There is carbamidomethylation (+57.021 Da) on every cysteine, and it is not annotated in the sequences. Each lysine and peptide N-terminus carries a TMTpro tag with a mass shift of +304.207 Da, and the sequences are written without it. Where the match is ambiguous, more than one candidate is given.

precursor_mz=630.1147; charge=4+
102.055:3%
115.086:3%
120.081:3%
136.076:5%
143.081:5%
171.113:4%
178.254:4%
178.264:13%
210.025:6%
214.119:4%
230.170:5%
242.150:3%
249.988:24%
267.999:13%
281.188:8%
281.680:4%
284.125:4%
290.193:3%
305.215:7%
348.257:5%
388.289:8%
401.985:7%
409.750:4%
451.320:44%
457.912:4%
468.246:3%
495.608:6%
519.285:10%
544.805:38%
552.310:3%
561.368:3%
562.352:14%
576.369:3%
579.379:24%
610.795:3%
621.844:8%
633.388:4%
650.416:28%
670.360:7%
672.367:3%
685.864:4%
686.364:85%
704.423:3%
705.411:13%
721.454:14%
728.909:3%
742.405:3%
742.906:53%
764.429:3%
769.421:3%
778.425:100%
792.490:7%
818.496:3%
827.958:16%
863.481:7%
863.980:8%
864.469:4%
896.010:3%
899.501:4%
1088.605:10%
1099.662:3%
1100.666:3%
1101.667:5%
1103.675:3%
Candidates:
1) LRDGNLDPGELAVAAAAQK [confident, 99%]
Modifications: only the fixed ones
Formula: C97[13C]14H187N27[15N]4O34
Calculated monoisotopic mass: 2516.4208 Da
Error: +3.5 ppm
Explained intensity: 72%
Bond coverage: 11 of 18
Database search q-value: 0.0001
Protein match: Valine--tRNA ligase, mitochondrial (Vars2, Q3U2A8)
Position in protein: 686-704
Taxon: Mus musculus
Residues whose order the peaks leave open: L1-D7, P8-G9
Peak assignments:
b12++ 778.425
b10++ 686.364
b11++ 742.906
y1 451.320
b7++ 544.805
y3 650.416
y2 579.379
b13++ 827.958
y4 721.454
y2-NH3 562.352
b7 1088.605
b14++ 13C 863.980
b9++ 621.844
y5 792.490
tag ion 305.215
b14++ 863.481
internal AA 143.081
y3-NH3 633.388
y2-NH3++ 281.680
internal PGE 284.125
internal AV 171.113
internal AAA 214.119
y2-H2O 561.368
internal PGELA 468.246
b12-H2O++ 769.421
imm E 102.055
internal AVA 242.150
y13-NH3++ 764.429
y4-NH3 704.423
y2++ 290.193
internal AA-CO 115.086

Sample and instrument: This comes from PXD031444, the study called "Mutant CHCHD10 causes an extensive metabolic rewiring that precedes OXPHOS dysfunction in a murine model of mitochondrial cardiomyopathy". Sample species: Mus musculus. Sample details: material: heart. The proteins underwent trypsin digestion. MS instrument: Orbitrap Fusion Lumos | fragmentation: HCD.